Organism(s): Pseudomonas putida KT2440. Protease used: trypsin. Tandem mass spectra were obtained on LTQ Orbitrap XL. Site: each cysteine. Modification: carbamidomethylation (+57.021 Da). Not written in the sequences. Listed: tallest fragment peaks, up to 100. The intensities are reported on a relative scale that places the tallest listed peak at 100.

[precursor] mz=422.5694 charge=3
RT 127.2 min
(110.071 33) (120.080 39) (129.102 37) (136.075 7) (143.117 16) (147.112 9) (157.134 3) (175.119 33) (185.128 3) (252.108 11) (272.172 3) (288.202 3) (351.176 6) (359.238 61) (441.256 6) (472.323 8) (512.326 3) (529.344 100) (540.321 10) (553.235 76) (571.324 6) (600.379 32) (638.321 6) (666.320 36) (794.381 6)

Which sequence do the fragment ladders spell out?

Charge 3+ and m/z 422.5694 put the neutral mass of the precursor at 1264.686 Da.

y series, C-terminal residue first, counted from water plus a proton (19.018):
y1 175.119: +156.101 = R
y2 288.202: +113.083 = L/I
y3 359.238: +71.036 = A
y4 472.323: +113.085 = L/I
y5 529.344: +57.021 = G
y6 600.379: +71.035 = A
Subtracting the last y ion from MH+: 665.31 = a gap, not read here

b ions read from the N-terminal end; the starting point is a proton (1.007):
b2 252.108: +251.101 = a gap (could be H + N, in either order)
b3 351.176: +99.068 = V
b5 553.235: +202.059 = a gap (could be A + M, or D + S, in either order)
b6 666.320: +113.085 = L/I
b(n) 794.381: +128.061 = a gap (could be Q, or A + G, in either order)

These steps get as far as [251.101]V[202.059]LAGLALR, leaving the gaps open. L = Leu or Ile.

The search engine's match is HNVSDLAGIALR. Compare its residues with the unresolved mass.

Gap 251.101 -> HN (251.102)
Gap 202.059 -> SD (202.059)
Peptide mass: 1264.689 Da (calculated).

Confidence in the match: almost certain
Ions assigned: y1 (175.119); y2 (288.202); y3 (359.238); y4 (472.323); y5 (529.344); y6 (600.379); b2 (252.108); b3 (351.176); b5 (553.235); b6 (666.320); b8 (794.381); a6 (638.321); LA-CO internal (157.134); LA internal (185.128); imm H (110.071)